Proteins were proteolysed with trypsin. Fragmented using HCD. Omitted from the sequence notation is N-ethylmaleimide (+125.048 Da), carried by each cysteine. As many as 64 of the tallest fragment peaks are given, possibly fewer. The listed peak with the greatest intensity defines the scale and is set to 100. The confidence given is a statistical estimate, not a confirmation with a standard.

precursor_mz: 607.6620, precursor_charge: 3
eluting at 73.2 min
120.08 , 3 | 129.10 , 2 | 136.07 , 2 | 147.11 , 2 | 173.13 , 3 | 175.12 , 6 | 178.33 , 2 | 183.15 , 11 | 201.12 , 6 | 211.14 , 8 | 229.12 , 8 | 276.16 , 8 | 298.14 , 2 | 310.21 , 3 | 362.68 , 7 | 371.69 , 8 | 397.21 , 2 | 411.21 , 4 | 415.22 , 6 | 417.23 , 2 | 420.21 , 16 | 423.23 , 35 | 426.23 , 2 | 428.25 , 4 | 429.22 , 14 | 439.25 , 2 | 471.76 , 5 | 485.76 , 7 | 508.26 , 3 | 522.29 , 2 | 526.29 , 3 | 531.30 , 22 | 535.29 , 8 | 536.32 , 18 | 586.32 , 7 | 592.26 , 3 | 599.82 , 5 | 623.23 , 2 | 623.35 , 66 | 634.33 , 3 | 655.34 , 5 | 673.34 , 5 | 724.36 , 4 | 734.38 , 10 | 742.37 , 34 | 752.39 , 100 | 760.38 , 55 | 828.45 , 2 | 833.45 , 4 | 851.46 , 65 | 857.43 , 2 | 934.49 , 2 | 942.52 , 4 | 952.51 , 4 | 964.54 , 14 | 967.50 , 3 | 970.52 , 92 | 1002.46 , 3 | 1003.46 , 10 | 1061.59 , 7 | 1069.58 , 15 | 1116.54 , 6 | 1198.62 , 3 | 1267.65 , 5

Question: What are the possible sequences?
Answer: KGEISASSPLVESLFTR
Match probability: 0.99

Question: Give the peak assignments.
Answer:
mz,ion
120.08,F immonium
173.13,internal IS-CO
175.12,y1
183.15,internal PL-CO
201.12,internal IS
211.14,internal PL
229.12,internal VE
276.16,y2
298.14,b3-NH3
310.21,internal PLV
371.69,b8-H2O^2
417.23,y7-H2O^2
420.21,b9-H2O^2
423.23,y3
426.23,y7^2
428.25,b4
429.22,b9^2
439.25,internal PLVE
485.76,b10^2
522.29,y9-H2O^2
526.29,b11-H2O^2
531.30,y9^2
535.29,b11^2
536.32,y4
586.32,b6
599.82,b12^2
623.35,y5
634.33,b13-H2O^2
655.34,b7-H2O
673.34,b7
734.38,y6-H2O
742.37,b8-H2O
752.39,y6
760.38,b8
833.45,y7-H2O
851.46,y7
857.43,b9
942.52,a10
952.51,b10-H2O
964.54,y8
970.52,b10
1061.59,y9
1069.58,b11
1198.62,b12
1267.65,b13-H2O

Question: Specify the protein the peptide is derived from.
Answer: Glycogen debranching enzyme (FGENESH: predicted gene_2.643, A0A0K3C9R9, Rhodotorula toruloides), residues 511 to 527 (shared; other genes: 1).

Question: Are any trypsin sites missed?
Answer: Number missed: 1, directly after K1.